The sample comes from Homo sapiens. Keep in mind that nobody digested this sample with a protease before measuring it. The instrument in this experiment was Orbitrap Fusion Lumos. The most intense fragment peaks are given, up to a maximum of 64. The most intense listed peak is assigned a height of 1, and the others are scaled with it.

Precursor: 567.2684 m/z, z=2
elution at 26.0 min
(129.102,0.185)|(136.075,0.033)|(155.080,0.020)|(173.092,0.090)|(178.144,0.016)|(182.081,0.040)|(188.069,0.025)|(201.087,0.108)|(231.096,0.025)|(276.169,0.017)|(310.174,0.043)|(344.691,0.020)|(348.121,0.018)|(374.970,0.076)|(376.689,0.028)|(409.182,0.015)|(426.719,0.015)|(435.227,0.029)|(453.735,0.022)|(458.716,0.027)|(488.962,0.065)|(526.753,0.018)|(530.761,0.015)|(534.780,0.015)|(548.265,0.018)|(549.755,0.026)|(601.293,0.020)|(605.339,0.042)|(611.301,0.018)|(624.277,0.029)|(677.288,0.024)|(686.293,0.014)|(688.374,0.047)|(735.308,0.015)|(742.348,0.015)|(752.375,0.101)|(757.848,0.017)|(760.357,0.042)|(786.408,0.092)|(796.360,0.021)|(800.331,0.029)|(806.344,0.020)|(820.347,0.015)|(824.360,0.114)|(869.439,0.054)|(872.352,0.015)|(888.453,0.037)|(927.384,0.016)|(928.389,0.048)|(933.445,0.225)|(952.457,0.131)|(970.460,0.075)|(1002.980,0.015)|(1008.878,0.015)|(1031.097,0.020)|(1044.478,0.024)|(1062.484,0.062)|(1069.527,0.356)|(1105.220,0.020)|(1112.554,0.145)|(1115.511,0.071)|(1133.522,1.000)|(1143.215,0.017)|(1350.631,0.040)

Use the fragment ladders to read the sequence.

Taking the precursor at m/z 567.2684 with its charge of 2+, we get a neutral mass of 1132.522 Da.

From a start of water plus a proton (19.018), the y ions read from the C-terminal end:
y1 182.081: +163.063 = Y
y2 310.174: +128.093 = K
y? 601.293: +291.119 = a gap that could be Q + Y
y? 786.408: +185.115 = a gap that could be G + K
y? 933.445: +147.037 = M(+15.99)
y? 1062.484: +129.039 = E
Subtract the last y ion from the whole peptide (MH+): 71.05 = A

In the b series, reading runs from the N-terminus and begins at a proton (1.007):
b2 201.087: +200.080 = a gap that could be A + E, or C + P
b3 348.121: +147.034 = M(+15.99)
b? 677.288: +329.167 = a stretch that the mass alone does not identify
b? 824.360: +147.072 = F
b? 952.457: +128.097 = K
Step from the last b ion to MH+ less water: 163.06 = Y

Between the cleavages of b 677.288 and y 601.293, by the precursor mass: 144.04 = a gap that could be G + S

These singly charged ions give only part of the sequence: AEM[Oxidation]{185.115}{144.04}FKY.

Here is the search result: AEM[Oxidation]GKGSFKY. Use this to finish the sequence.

GK accounts for the 185.115 gap (calc. 185.116).
GS accounts for the 144.04 gap (calc. 144.053).
Its calculated mass is 1132.522 Da, and the precursor gives 1132.522.

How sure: 0.99
Assigned peaks:
136.08 → imm. Y
173.09 → a2
182.08 → y1
201.09 → b2
310.17 → y2
348.12 → b3
458.72 → y8-NH3++
601.29 → y5
677.29 → b7
760.36 → b8-CH4SO
786.41 → y7
796.36 → a8
806.34 → b8-H2O
824.36 → b8
888.45 → b9-CH4SO
933.45 → y8
952.46 → b9
1044.48 → y9-H2O
1062.48 → y9
1133.52 → precursor